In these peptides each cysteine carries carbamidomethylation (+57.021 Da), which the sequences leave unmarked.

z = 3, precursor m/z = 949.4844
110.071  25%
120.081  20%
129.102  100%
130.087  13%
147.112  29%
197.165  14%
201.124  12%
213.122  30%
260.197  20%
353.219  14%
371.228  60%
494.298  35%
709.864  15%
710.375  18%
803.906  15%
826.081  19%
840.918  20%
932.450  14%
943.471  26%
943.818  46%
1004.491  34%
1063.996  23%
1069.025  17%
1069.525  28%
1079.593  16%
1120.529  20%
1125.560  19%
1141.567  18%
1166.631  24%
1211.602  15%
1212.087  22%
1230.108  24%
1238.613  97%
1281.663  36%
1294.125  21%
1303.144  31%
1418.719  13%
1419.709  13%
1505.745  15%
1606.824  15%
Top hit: KIEPELEGSSAVTSHDSSTNGLISFIK (99%)
Modified residues: none | Precursor mass error: -1.1 ppm | Matched intensity: 90% | Cleavages seen: 17 of 26 | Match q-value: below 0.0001 | Measured neutral mass: 2845.431 Da
Fragment ions:
147.112  y1
260.197  y2
494.298  y4
1079.593  y10
1166.631  y11
1281.663  y12
1418.719  y13
709.864  y13(2+)
1505.745  y14
1606.824  y15
803.906  y15(2+)
1004.491  y20(2+)
1069.025  y21(2+)
1125.560  y22(2+)
1238.613  y24(2+)
1303.144  y25(2+)
371.228  b3
1141.567  b11
840.918  b16(2+)
1063.996  b21(2+)
1120.529  b22(2+)
1294.125  b25(2+)
129.102  y1-18
130.087  y1-17
1230.108  y24-17(2+)
353.219  b3-18
1211.602  b24-18(2+)
1212.087  b24-17(2+)
943.471  p-18(3+)
943.818  p-17(3+)
201.124  internal VT
110.071  imm. H
120.081  imm. F
1069.525  y21(2+) M+1

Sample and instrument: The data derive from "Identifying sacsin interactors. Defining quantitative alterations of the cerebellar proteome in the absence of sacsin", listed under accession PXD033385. The study's record names Homo sapiens and Mus musculus. Sample details: strain: C57BL/6; material: cerebellum; genotype: wild type; extract: whole tissue lysate (8 M urea); method: Orbitrap Exploris 480. Proteolysis: trypsin. The data were collected using HCD fragmentation.